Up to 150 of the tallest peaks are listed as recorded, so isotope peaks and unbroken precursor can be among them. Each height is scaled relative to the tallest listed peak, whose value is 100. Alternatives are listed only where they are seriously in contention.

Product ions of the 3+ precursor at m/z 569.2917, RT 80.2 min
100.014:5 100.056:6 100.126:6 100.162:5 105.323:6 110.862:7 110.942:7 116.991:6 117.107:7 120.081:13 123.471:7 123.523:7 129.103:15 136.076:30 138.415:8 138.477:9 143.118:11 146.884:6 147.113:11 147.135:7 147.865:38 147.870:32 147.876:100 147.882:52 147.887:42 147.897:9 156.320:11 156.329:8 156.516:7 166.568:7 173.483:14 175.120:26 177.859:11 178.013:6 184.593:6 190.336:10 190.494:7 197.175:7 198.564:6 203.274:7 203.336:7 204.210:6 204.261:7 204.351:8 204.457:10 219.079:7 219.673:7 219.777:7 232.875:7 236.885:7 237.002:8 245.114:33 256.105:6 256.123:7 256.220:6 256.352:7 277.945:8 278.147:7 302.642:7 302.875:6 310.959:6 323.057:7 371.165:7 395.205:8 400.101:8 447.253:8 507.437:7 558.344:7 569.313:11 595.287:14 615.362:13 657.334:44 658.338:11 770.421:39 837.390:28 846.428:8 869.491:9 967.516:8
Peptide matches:
  TRGAAAELVNQAEGYR (prob. 90%)
Elemental formula: C71H116N24O25 | Theoretical neutral mass: 1704.8543 Da | Bond coverage: 6 of 15 | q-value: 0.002 | Taxon: Nitratidesulfovibrio vulgaris | Measured neutral mass: 1704.853 Da | Order not fixed by the main ion series: T1-E7, N10-Q11, A12-E13, G14-Y15
Peak identities: b7 = 657.334, b8 = 770.421, Y immonium = 136.076, y7 = 837.390, y1 = 175.120, y5 = 595.287, b7 M+1 = 658.338, b9 = 869.491, y3 = 395.205

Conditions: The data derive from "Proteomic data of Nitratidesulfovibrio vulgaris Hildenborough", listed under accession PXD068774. The origin of the sample is Nitratidesulfovibrio vulgaris str. Hildenborough. Sample details: strain: Hildenborough DSM 644; material: whole cell pellet; treatment: no sulfamethoxazole; dose: 0 µM; medium: hydrogen, acetate, sulfate; time: day 31, late stationary phase; extract: tryptic digest of crude extract. Protease: trypsin. How were the spectra acquired? On Orbitrap Fusion, using HCD.